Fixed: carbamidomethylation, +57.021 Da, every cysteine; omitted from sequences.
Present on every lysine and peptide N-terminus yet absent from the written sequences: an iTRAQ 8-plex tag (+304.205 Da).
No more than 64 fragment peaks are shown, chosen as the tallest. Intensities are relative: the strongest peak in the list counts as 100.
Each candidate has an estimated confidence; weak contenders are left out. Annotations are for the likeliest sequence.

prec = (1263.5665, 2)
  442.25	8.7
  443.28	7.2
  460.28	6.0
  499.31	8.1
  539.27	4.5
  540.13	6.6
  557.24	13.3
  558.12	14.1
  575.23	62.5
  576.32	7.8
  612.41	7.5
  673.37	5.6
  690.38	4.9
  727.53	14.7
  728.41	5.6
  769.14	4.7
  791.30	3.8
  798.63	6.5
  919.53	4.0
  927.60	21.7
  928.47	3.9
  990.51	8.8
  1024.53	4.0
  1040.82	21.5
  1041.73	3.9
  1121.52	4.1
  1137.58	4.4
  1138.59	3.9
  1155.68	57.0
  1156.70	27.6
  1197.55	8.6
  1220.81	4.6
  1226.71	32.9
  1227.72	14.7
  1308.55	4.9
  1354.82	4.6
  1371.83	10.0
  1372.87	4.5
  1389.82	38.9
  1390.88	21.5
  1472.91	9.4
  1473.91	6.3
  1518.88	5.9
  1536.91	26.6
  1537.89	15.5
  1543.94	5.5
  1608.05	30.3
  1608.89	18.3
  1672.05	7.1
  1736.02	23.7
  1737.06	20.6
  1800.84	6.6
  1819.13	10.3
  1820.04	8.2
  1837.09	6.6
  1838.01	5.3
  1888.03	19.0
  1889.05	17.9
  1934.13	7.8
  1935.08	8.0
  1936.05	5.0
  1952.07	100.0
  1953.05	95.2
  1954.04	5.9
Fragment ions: 1952.07: b15, 1953.05: b15 M+1, 575.23: y5, 1155.68: b8, 1389.82: b10, 1226.71: b9, 1608.05: b12, 1156.70: b8 M+1, 1536.91: b11, 1736.02: b13, 927.60: b6, 1390.88: b10 M+1, 1040.82: b7, 1737.06: b13 M+1, 1608.89: b12 M+1, 1537.89: b11 M+1, 1227.72: b9 M+1, 727.53: b4, 557.24: y5-H2O, 1819.13: b14-H2O, 1371.83: b10-H2O or y12, 990.51: y9, 1197.55: b19(2+), 499.31: b2, 576.32: y5 M+1, 1934.13: b15-H2O, 612.41: b3, 1837.09: b14, 798.63: b5, 460.28: y4-H2O, 1518.88: b11-H2O, 673.37: y6-NH3, 728.41: b4 M+1, 1838.01: b14 M+1, 690.38: y6, 769.14: b11(2+), 919.53: y8, 1041.73: b7 M+1, 928.47: b6 M+1, 791.30: y7
Putative IDs:
1) GHLDAELDAYM(ox)AQTDPETND (prob. 99%)
PTMs: oxidation on M11 | Molecular formula: C98[13C]7H160N27[15N]O42S | Theoretical neutral mass: 2525.1171 Da | Precursor error: +0.5 ppm | Share of listed intensity explained: 82% | Bonds covered: 15 of 19 | Neutral mass: 2525.118 Da

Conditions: Derived from Rattus rattus. Experimental condition: material: INS-1E insulinoma cells; strain: INS-1E. The sample was digested using trypsin. These are CID spectra acquired on LTQ Orbitrap Velos. Fragment m/z values are accurate only to about 0.5.